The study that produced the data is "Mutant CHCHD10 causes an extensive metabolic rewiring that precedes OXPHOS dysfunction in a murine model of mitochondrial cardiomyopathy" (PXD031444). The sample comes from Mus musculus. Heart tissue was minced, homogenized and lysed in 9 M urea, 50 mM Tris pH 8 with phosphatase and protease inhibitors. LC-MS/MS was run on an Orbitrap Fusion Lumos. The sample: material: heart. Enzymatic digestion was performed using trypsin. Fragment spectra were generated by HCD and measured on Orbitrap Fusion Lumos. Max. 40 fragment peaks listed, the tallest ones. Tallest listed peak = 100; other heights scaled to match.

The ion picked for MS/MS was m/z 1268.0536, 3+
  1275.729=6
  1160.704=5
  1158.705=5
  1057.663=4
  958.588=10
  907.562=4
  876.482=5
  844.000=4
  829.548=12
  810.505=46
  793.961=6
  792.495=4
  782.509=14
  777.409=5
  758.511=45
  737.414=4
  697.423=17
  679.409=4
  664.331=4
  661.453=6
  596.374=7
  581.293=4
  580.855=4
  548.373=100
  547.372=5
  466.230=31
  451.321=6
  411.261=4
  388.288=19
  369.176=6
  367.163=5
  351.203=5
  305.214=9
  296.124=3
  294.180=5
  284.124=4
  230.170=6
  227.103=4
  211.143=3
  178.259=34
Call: K[TMTpro]YTLPPGVDPTLVSSSLSPEGTLTVEAPLPK[TMTpro]
Certainty: 60%
Other candidates: [TMTpro]-KYTLPPGVDPTLVSSSLSPEGTLTVEAPLPK[TMTpro], 35%
Protein match: Heat shock protein beta-1 (Hspb1, P14602)
Location: 145-175
Annotation (first sequence): internal LP (211.143), internal PE (227.103), internal PEG (284.124), intact tag (305.214), internal PPGV (351.203), internal PGVD (369.176), internal PTLV (411.261), y1 (451.321), internal PPGVD (466.230), y2 (548.373), b8^2 (580.855), b2 (596.374), y3 (661.453), b3-18 (679.409), b3 (697.423), b11^2 (737.414), y4 (758.511), a4 (782.509), b4-18 (792.495), b12^2 (793.961), b4 (810.505), y5 (829.548), b5 (907.562), y6 (958.588), y7 (1057.663), y8 (1158.705), b8 (1160.704), b9 (1275.729)